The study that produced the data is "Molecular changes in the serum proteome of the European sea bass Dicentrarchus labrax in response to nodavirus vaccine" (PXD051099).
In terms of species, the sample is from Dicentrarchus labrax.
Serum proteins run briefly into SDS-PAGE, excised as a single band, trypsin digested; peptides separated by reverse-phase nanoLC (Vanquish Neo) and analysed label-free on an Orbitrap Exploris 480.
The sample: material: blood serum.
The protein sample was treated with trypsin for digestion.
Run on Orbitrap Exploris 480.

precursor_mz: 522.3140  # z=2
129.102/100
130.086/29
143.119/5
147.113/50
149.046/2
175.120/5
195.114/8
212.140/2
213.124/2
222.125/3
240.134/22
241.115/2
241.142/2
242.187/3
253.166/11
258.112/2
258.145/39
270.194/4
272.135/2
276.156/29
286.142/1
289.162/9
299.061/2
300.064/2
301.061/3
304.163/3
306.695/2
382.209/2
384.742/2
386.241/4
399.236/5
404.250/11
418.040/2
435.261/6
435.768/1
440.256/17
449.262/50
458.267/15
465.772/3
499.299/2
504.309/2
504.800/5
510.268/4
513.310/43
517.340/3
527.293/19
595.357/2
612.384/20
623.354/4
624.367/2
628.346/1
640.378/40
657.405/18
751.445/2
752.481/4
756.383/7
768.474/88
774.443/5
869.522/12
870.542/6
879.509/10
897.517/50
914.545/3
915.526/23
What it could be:
1. LREQLKEK [near certain, 99%]
Modifications: none
Mass error: -0.0 ppm
Explained intensity: 79%
Backbone bonds with an ion: 7 of 7
Order not shown by the fragments: none
Ions assigned: {"147.11": "y(1)", "276.16": "y(2)", "404.25": "y(3)", "517.34": "y(4)", "774.44": "y(6)", "465.77": "y(7)++", "270.19": "b(2)", "399.24": "b(3)", "527.29": "b(4)", "640.38": "b(5)", "768.47": "b(6)", "384.74": "b(6)++", "897.52": "b(7)", "449.26": "b(7)++", "129.10": "y(1)-H2O", "130.09": "y(1)-NH3", "258.15": "y(2)-H2O", "386.24": "y(3)-H2O", "253.17": "b(2)-NH3", "382.21": "b(3)-NH3", "510.27": "b(4)-NH3", "623.35": "b(5)-NH3", "751.45": "b(6)-NH3", "879.51": "b(7)-H2O", "440.26": "b(7)-H2O++", "499.30": "a(4)", "612.38": "a(5)", "869.52": "a(7)", "513.31": "p-H2O++", "242.19": "int. LK"}